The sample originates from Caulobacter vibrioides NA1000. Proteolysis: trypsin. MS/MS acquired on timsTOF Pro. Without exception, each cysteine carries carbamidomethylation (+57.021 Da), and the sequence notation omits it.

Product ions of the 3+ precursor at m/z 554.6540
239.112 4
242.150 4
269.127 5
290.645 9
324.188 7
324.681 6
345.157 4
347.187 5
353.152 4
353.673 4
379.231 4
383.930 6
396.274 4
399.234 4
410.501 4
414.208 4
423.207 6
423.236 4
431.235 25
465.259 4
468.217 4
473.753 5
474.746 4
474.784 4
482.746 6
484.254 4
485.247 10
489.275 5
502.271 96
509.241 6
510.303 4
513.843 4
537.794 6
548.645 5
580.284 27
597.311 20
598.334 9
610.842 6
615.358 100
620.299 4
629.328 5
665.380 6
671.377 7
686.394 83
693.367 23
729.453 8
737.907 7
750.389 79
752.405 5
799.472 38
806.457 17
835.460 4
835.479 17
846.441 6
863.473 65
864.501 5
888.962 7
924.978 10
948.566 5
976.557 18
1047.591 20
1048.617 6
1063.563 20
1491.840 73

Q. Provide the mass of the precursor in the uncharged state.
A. 1660.940 Da, the result of (m/z minus 1.00728) times 3.

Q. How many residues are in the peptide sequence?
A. Peptide length = 15 residues.

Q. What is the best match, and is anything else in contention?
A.
* GLPRPNDLLALAQQR (almost certain, 99%)

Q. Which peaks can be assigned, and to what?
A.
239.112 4 unassigned
242.150 4 unassigned
269.127 5 unassigned
290.645 9 unassigned
324.188 7 unassigned
324.681 6 unassigned
345.157 4 unassigned
347.187 5 unassigned
353.152 4 unassigned
353.673 4 unassigned
379.231 4 unassigned
383.930 6 unassigned
396.274 4 unassigned
399.234 4 unassigned
410.501 4 unassigned
414.208 4 y3-NH3
423.207 6 unassigned
423.236 4 b8-H2O²⁺
431.235 25 y3
465.259 4 internal PRPN
468.217 4 unassigned
473.753 5 unassigned
474.746 4 unassigned
474.784 4 unassigned
482.746 6 unassigned
484.254 4 unassigned
485.247 10 y4-NH3
489.275 5 unassigned
502.271 96 y4
509.241 6 unassigned
510.303 4 unassigned
513.843 4 unassigned
537.794 6 unassigned
548.645 5 precursor-H2O³⁺
580.284 27 internal PRPND
597.311 20 unassigned
598.334 9 y5-NH3
610.842 6 y11-H2O²⁺
615.358 100 y5
620.299 4 unassigned
629.328 5 unassigned
665.380 6 unassigned
671.377 7 unassigned
686.394 83 y6
693.367 23 internal PRPNDL
729.453 8 unassigned
737.907 7 y13-NH3²⁺
750.389 79 b7
752.405 5 unassigned
799.472 38 y7
806.457 17 unassigned
835.460 4 unassigned
835.479 17 a8
846.441 6 b8-NH3
863.473 65 b8
864.501 5 unassigned
888.962 7 unassigned
924.978 10 unassigned
948.566 5 a9
976.557 18 b9
1047.591 20 b10
1048.617 6 unassigned
1063.563 20 unassigned
1491.840 73 y13

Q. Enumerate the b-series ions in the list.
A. b7, b8, b9 and b10.

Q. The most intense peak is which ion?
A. m/z 615.358 is identified as y5, representing the last 5 residues (LAQQR), charge 1+.